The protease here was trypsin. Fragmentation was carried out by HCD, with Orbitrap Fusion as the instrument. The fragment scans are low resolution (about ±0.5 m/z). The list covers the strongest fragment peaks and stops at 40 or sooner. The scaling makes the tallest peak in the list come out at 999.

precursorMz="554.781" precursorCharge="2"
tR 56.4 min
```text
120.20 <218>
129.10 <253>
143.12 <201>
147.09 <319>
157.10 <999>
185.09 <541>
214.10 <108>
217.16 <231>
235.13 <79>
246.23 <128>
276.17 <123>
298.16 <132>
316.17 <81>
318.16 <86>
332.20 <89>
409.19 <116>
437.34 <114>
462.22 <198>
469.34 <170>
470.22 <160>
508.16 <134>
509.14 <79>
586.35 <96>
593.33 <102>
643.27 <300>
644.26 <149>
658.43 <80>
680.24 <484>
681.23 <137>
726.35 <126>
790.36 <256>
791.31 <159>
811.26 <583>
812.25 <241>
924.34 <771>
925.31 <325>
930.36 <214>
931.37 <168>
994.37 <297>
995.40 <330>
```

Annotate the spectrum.
| m/z | ion |
|---|---|
| 129.10 | y1-H2O |
| 147.09 | y1 |
| 157.10 | a2 |
| 185.09 | b2 |
| 276.17 | y2 |
| 298.16 | b3 |
| 462.22 | y3 |
| 593.33 | y4 |
| 680.24 | y5 |
| 681.23 | y5 M+1 |
| 811.26 | y6 |
| 812.25 | y6 M+1 |
| 924.34 | y7 |
| 925.31 | y7 M+1 |

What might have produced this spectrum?
AIIMSMWEK (almost certain)

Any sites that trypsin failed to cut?
Missed sites: 0.

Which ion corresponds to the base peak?
The identity of the m/z 157.10 peak is a2: the first 2 residues (AI), charge 1+, minus CO.

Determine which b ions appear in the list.
b2 and b3.

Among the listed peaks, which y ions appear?
y1, y2, y3, y4, y5, y6 and y7.